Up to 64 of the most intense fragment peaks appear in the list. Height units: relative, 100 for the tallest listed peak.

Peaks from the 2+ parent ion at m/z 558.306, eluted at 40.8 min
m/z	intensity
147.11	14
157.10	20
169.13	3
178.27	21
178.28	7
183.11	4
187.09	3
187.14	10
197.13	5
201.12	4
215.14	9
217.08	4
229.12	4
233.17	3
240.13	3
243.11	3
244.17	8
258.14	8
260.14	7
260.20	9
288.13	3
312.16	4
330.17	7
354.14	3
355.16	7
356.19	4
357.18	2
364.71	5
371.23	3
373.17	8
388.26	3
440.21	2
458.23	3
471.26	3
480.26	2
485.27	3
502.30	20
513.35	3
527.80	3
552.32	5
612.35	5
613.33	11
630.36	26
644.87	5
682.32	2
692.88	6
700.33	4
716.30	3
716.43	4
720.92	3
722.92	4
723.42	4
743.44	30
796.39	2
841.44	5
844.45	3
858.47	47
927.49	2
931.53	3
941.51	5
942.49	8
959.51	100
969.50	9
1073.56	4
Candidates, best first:
* (carb)-ITDLQNQLK - likely, 70%
Neutral mass: 1114.597 Da
Peaks accounted for: {"y1": 147.11, "b1": 157.10, "internal-DL-28": 201.12, "internal-TD": 217.08, "internal-DL": 229.12, "b2-18": 240.13, "internal-QN": 243.11, "b2": 258.14, "y2": 260.20, "internal-TDL-18": 312.16, "internal-TDL": 330.17, "b3-18": 355.16, "internal-LQN": 356.19, "internal-DLQ": 357.18, "y3-17": 371.23, "b3": 373.17, "y3": 388.26, "internal-TDLQ": 458.23, "y8-18^2": 471.26, "y8^2": 480.26, "y4-17": 485.27, "y4": 502.30, "y5-17": 613.33, "y5": 630.36, "y6": 743.44, "y7-17": 841.44, "y7": 858.47, "y8-18": 941.51, "y8-17": 942.49, "y8": 959.51, "b8": 969.50}

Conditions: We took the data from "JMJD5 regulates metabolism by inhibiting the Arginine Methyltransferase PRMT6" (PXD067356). The study covers Homo sapiens and Mus musculus. Protein cleavage by trypsin. Note that the data were acquired on Orbitrap Fusion Lumos with HCD fragmentation.